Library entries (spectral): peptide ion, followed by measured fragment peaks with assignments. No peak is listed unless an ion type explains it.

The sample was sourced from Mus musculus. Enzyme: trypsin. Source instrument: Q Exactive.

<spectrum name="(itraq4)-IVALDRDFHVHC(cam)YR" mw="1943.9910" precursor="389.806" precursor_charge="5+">
<mz_array>110.071 112.087 120.081 136.076 145.109 158.092 175.119 209.140 230.198 237.135 258.193 272.135 298.097 318.139 338.182 357.263 387.161 464.270 481.187 498.212 500.245 635.271 734.340</mz_array>
<intensity_array>100 6 49 17 59 18 65 12 11 9 25 6 11 14 13 11 8 8 7 29 5 31 12</intensity_array>
<label>"imm(H)" "imm(R-NH3)" "imm(F)" "imm(Y)" "cleaved tag" "y1-NH3" "y1" "int. HV-CO" "a1" "int. HV" "b1" "int. DR" "int. HC(cam)" "y4++" "y2" "b2" "int. DRD" "b7++" "y3-NH3" "y3" "int. LDRD" "y4" "y5"</label>
</spectrum>
Confidence: secure

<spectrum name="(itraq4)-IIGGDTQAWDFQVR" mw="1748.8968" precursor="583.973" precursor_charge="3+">
<mz_array>120.081 145.108 158.092 159.092 175.119 230.198 258.193 274.187 371.278 402.248 428.299 485.321 549.314 600.348 664.342 683.385 701.396 829.455 850.421 921.458</mz_array>
<intensity_array>46 77 20 77 92 26 53 24 24 14 18 33 96 100 94 26 19 17 73 52</intensity_array>
<label>"imm(F)" "cleaved tag" "y1-NH3" "imm(W)" "y1" "a1" "b1" "y2" "b2" "y3" "b3" "b4" "y4" "b5" "y5" "b6-H2O" "b6" "b7" "y6" "y7"</label>
</spectrum>
Confidence: secure

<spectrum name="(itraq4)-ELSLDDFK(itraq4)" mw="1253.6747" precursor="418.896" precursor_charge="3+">
<mz_array>120.081 145.108 173.128 201.124 203.066 229.119 231.061 246.157 274.152 291.215 359.241 387.236 438.283 446.273 456.257 474.268 535.300 553.311 569.342 587.352 650.328 668.339 702.379 817.406</mz_array>
<intensity_array>57 21 4 3 3 3 3 11 27 100 3 18 47 7 48 31 3 11 6 3 3 4 7 3</intensity_array>
<label>"imm(F)" "cleaved tag" "int. LS-CO" "int. LS" "int. DD-CO" "int. LD" "int. DD" "a1" "b1" "y1" "a2" "b2" "y2" "a3" "b3-H2O" "b3" "y3-H2O" "y3" "b4-H2O" "b4" "y4-H2O" "y4" "b5" "b6"</label>
</spectrum>
Confidence: secure

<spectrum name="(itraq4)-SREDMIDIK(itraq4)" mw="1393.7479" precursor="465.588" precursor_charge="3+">
<mz_array>145.108 194.625 232.141 259.146 291.215 316.660 382.180 404.299 496.236 501.316 519.326 615.286 632.313 746.326 763.353 991.464</mz_array>
<intensity_array>20 4 4 7 59 100 8 41 13 4 18 16 21 5 10 8</intensity_array>
<label>"cleaved tag" "b2++" "b1" "b3++" "y1" "b4++" "b5++" "y2" "b7++" "y3-H2O" "y3" "b4-NH3" "b4" "b5-NH3" "b5" "b7"</label>
</spectrum>
Confidence: secure